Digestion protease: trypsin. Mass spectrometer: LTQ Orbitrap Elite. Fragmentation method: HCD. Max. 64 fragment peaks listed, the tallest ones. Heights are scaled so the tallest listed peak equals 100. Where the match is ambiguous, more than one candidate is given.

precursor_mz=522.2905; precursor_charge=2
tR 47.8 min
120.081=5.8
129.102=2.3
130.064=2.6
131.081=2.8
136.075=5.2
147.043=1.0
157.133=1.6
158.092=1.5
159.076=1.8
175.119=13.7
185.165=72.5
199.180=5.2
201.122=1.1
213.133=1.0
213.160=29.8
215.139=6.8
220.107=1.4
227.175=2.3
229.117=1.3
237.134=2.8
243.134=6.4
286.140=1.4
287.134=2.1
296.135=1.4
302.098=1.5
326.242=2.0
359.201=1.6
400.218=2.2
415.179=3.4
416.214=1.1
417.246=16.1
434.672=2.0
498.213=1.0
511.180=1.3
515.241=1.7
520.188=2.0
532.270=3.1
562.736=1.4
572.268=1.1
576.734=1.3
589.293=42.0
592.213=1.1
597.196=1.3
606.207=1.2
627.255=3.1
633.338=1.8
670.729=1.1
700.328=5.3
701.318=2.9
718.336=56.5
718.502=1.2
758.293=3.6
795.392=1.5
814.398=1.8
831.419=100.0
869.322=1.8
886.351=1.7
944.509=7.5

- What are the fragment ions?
  158.092 y1-17
175.119 y1
185.165 a2
199.180 II-28 internal
201.122 DL-28 internal
213.160 b2
215.139 IE-28 internal
227.175 II internal
229.117 DL internal
243.134 IE internal
286.140 GDL internal
287.134 y2-17
302.098 EGD internal
326.242 b3
400.218 y3-17
415.179 IEGD internal
416.214 y7^2
417.246 y3
515.241 y4-17
532.270 y4
572.268 y5-17
589.293 y5
700.328 y6-18
718.336 y6
814.398 y7-17
831.419 y7
944.509 y8

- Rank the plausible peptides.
  VIIEGDLER
Estimated probability: 0.99

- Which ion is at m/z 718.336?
  mz=718.336; ion=y6; description=the last 6 residues (EGDLER), charge 1+

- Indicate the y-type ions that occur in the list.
  y1, y3, y4, y5, y6, y7 and y8.

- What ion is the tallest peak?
  What appears at m/z 831.419 is y7, namely the last 7 residues (IEGDLER), charge 1+.

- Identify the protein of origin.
  Tropomyosin alpha-3 chain (TPM3, P06753), residues 171 to 179.